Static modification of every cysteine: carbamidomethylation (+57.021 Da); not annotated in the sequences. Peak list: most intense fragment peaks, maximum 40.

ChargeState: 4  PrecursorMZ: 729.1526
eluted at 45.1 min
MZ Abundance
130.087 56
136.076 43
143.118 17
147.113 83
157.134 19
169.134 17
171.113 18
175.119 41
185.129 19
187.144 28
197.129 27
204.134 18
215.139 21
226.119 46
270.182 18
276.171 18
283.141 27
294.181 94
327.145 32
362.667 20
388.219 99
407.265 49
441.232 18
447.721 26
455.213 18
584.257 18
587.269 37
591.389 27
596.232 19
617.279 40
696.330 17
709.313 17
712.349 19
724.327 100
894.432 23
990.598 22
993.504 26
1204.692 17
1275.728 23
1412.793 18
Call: KAEEEHLGVLGPQLHADVGDKVAIIFK (very likely, 90%)
Mods: none
Chemical formula: C132H213N35O39
Calculated mass: 2912.5760 Da
Mass error: +1.8 ppm
Share of listed intensity explained: 65%
Bond coverage: 12 of 26
Protein match: Ceruloplasmin (CP, F6PQ46)
Taxon: Equus caballus
Ions assigned:
  724.327 b6
  294.181 y2
  147.113 y1
  130.087 y1-NH3
  407.265 y3
  226.119 PQ internal
  587.269 b5
  591.389 y5
  283.141 GPQ internal
  447.721 b8++
  993.504 b9
  894.432 b8
  1275.728 y12
  990.598 y9
  362.667 b6++
  185.129 AI internal
  157.134 AI-CO internal
  276.171 y2-H2O
  204.134 y3++
  171.113 LG internal
  270.182 LGV internal
  1412.793 y13
  696.330 a6
  1204.692 y11
  143.118 LG-CO internal

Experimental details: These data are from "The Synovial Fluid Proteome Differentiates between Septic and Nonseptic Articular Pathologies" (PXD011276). Source organism: Equus caballus. Experimental condition: material: synovial fluid; health: osteoarthritis; extract: ProteoMiner low-abundance protein enrichment, on-bead tryptic digest. The digesting enzyme was trypsin. MS used: Q Exactive.